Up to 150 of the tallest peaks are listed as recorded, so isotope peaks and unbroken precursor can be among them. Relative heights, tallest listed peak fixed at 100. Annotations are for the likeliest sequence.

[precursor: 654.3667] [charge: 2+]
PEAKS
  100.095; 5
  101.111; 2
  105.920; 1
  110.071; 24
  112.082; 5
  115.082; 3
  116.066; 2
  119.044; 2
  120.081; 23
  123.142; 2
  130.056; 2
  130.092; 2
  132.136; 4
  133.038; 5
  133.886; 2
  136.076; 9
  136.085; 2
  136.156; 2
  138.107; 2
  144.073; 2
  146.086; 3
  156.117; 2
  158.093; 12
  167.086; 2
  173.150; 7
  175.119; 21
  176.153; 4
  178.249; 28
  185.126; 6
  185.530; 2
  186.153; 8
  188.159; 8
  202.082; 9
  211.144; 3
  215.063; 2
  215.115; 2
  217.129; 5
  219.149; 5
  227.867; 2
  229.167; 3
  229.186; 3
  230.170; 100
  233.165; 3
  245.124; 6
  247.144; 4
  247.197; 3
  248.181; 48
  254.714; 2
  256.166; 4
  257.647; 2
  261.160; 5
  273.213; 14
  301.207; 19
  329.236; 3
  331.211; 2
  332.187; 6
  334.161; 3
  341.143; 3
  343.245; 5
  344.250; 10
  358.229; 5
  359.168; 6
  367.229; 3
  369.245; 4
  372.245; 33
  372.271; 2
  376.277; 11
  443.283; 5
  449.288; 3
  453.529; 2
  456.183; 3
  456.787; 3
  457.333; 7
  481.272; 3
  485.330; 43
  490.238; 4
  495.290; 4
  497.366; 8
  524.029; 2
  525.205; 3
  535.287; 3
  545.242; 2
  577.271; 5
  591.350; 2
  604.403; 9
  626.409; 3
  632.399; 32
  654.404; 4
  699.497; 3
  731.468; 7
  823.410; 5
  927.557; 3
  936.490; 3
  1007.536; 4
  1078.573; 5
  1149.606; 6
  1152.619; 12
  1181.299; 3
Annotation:
175.119	y1
490.238	y4
577.271	y5
823.410	y7
936.490	y8
1007.536	y9
301.207	b1
372.245	b2
485.330	b3
632.399	b4
731.468	b5
158.093	y1-NH3
245.124	y2-NH3
359.168	y3-NH3
273.213	a1
344.250	a2
457.333	a3
604.403	a4
120.081	imm F
230.170	whole tag
Call: [+229.1629]-AALFVSNNSR, very high
Modified residues: a TMT 6/10/11-plex tag on the N-terminus; Monoisotopic mass: 1306.7196 Da; Intensity explained: 49%; Cleavages seen: 7 of 9; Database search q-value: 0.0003; Protein match: Chronophin (PDXP, Q96GD0); Taxon: Homo sapiens

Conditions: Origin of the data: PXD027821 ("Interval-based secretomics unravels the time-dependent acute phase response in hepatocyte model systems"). Sample from Homo sapiens. Experimental condition: material: secretome (cell culture supernatant). The peptides come from proteins digested with trypsin. Instrument of acquisition: Q Exactive.